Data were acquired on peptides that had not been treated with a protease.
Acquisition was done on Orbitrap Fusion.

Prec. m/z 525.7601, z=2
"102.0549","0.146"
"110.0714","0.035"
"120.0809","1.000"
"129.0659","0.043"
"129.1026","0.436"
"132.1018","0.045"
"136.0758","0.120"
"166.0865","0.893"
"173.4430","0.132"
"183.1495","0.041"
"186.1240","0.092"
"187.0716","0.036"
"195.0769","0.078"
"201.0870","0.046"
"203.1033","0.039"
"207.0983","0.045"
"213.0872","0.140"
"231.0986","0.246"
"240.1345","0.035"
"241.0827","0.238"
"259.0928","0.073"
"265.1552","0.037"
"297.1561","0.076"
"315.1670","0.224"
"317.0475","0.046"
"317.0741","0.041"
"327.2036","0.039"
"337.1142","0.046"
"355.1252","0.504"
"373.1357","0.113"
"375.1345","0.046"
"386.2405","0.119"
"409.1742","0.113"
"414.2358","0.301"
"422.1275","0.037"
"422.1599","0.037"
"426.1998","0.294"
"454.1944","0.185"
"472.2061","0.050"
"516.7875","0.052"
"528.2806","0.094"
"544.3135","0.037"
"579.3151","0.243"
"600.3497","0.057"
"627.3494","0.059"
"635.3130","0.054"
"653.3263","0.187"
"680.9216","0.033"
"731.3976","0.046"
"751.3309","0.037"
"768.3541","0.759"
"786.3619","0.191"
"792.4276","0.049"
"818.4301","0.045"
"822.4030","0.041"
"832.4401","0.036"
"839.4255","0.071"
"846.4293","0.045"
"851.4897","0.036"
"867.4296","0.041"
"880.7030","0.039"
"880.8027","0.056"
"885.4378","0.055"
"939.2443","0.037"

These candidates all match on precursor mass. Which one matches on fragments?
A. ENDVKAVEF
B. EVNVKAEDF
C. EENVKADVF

Candidate C: EENVKADVF. Compare the matched b and y ions: 2 for A, 3 for B and 9 for C.

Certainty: confident
Peak labels: 102.0549: a1+; 120.0809: imm. F; 166.0865: y1+; 187.0716: int AD; 231.0986: a2+; 241.0827: b2-H2O+; 259.0928: b2+; 265.1552: y2+; 315.1670: int KAD; 355.1252: b3-H2O+; 373.1357: b3+; 414.2358: int VKAD; 454.1944: b4-H2O+; 472.2061: b4+; 579.3151: y5+; 653.3263: b6-H2O+; 768.3541: b7-H2O+; 786.3619: b7+; 792.4276: y7+; 867.4296: b8-H2O+; 885.4378: b8+